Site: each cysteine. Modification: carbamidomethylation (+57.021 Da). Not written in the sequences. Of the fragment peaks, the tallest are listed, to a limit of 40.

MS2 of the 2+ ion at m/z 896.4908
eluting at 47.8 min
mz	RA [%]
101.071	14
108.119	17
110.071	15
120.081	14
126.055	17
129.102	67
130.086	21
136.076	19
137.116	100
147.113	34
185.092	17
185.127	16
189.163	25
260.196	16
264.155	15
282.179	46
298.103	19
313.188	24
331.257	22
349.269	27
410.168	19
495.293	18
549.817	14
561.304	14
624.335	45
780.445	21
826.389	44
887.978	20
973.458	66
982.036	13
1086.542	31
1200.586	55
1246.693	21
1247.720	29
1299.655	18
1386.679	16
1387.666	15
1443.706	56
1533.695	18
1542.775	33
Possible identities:
1. K[Label:13C(6)15N(2)]LVGSVNLFSDENVPR[Label:13C(6)15N(4)] | secure
Modifications: a heavy SILAC label on K1 and a heavy SILAC label on R16 | Theoretical neutral mass: 1790.9646 Da | Share of listed intensity explained: 47% | Cleavages seen: 12 of 15 | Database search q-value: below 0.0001 | Taxon: Homo sapiens | Measured neutral mass: 1790.967 Da
Matched peaks: y1 185.13, y2 282.18, y4 495.29, y5 624.34, y7 826.39, y8 973.46, y9 1086.54, y10 1200.59, y11 1299.66, y12 1386.68, y13 1443.71, y14 1542.78, b3 349.27, b3-H2O 331.26, precursor-NH3^2 887.98, immonium F 120.08

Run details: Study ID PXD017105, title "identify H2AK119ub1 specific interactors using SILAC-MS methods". organism=Homo sapiens. Recorded for this sample: strain: HEK293T; material: nuclear extract pull-down; extract: mononucleosome pull-down, in-gel digest; bait: H2AK119ub1 mononucleosome and unmodified H2A mononucleosome mixed. Proteins were subjected to digestion with trypsin. Instrument = Q Exactive; fragmentation = HCD.